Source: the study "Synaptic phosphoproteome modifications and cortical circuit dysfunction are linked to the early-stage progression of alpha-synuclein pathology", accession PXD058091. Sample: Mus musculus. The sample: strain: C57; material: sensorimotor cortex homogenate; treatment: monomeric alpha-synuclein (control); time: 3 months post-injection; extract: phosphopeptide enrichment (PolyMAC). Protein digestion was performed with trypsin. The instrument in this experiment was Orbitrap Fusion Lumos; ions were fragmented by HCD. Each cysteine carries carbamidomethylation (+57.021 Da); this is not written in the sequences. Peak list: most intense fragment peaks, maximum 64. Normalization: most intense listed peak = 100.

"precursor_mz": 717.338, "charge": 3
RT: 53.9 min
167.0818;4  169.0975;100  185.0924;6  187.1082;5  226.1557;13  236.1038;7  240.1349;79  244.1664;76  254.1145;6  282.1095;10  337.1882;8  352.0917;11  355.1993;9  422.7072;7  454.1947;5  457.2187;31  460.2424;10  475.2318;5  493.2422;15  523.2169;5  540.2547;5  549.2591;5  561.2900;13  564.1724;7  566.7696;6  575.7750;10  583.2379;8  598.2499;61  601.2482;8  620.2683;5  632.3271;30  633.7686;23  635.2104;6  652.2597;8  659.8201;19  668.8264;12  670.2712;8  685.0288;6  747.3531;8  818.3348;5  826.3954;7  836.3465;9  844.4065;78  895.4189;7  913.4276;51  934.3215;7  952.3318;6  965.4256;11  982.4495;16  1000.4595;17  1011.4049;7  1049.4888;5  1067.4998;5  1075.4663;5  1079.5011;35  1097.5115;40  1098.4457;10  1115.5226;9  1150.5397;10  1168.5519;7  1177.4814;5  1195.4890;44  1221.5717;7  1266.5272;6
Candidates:
- RMYIHPDSPATGEQWM(ox)SK (60%)
Fragment matches: b7++ at 457.22 | b9-H2O++ at 540.25 | b9++ at 549.26 | b10-H2O++ at 575.78 | b7-H2O at 895.42 | b7 at 913.43 | b8-H2O at 982.45 | b8 at 1000.46 | b9-H2O at 1079.50 | b9 at 1097.51 | b10-H2O at 1150.54 | b10 at 1168.55